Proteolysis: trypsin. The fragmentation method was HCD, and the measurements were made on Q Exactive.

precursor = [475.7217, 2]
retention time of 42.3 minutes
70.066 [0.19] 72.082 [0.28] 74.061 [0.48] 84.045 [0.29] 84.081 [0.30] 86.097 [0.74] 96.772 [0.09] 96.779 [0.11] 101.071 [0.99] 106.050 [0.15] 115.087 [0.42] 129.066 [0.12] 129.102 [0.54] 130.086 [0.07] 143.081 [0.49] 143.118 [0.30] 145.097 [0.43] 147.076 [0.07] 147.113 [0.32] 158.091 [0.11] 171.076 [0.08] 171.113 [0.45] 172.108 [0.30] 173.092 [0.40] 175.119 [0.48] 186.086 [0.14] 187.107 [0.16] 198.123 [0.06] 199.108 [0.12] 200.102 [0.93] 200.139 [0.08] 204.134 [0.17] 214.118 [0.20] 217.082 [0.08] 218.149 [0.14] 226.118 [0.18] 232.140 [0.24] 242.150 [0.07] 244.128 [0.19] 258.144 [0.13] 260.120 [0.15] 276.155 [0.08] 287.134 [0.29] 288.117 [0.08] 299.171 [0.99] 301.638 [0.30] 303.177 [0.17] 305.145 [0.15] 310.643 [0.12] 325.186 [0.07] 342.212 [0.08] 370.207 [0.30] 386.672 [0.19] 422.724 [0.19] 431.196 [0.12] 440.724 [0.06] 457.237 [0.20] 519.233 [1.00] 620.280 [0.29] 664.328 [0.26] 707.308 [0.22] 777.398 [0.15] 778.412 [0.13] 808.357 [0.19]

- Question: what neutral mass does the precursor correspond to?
  949.429 Da, the result of (m/z minus 1.00728) times 2.

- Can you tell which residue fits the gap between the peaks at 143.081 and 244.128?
  The residue mass of threonine (T) is 101.048, which matches the gap of 101.047.

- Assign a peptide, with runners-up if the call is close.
  AATSTPSC[Carbamidomethyl]R (high, 99%)

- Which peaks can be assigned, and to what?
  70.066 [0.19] [Imm-P] 72.082 [0.28] [unassigned] 74.061 [0.48] [Imm-T] 84.045 [0.29] [unassigned] 84.081 [0.30] [unassigned] 86.097 [0.74] [unassigned] 96.772 [0.09] [unassigned] 96.779 [0.11] [unassigned] 101.071 [0.99] [unassigned] 106.050 [0.15] [unassigned] 115.087 [0.42] [a2] 129.066 [0.12] [unassigned] 129.102 [0.54] [unassigned] 130.086 [0.07] [unassigned] 143.081 [0.49] [b2] 143.118 [0.30] [unassigned] 145.097 [0.43] [unassigned] 147.076 [0.07] [unassigned] 147.113 [0.32] [unassigned] 158.091 [0.11] [y1-NH3] 171.076 [0.08] [unassigned] 171.113 [0.45] [unassigned] 172.108 [0.30] [unassigned] 173.092 [0.40] [unassigned] 175.119 [0.48] [y1] 186.086 [0.14] [unassigned] 187.107 [0.16] [unassigned] 198.123 [0.06] [unassigned] 199.108 [0.12] [unassigned] 200.102 [0.93] [unassigned] 200.139 [0.08] [unassigned] 204.134 [0.17] [unassigned] 214.118 [0.20] [unassigned] 217.082 [0.08] [unassigned] 218.149 [0.14] [unassigned] 226.118 [0.18] [b3-H2O] 232.140 [0.24] [unassigned] 242.150 [0.07] [unassigned] 244.128 [0.19] [b3] 258.144 [0.13] [unassigned] 260.120 [0.15] [y4++] 276.155 [0.08] [unassigned] 287.134 [0.29] [unassigned] 288.117 [0.08] [unassigned] 299.171 [0.99] [unassigned] 301.638 [0.30] [y5-H2O++] 303.177 [0.17] [unassigned] 305.145 [0.15] [unassigned] 310.643 [0.12] [y5++] 325.186 [0.07] [unassigned] 342.212 [0.08] [unassigned] 370.207 [0.30] [unassigned] 386.672 [0.19] [unassigned] 422.724 [0.19] [unassigned] 431.196 [0.12] [y8-H2O++] 440.724 [0.06] [unassigned] 457.237 [0.20] [unassigned] 519.233 [1.00] [y4] 620.280 [0.29] [y5] 664.328 [0.26] [unassigned] 707.308 [0.22] [y6] 777.398 [0.15] [unassigned] 778.412 [0.13] [unassigned] 808.357 [0.19] [y7]

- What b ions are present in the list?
  b2 and b3.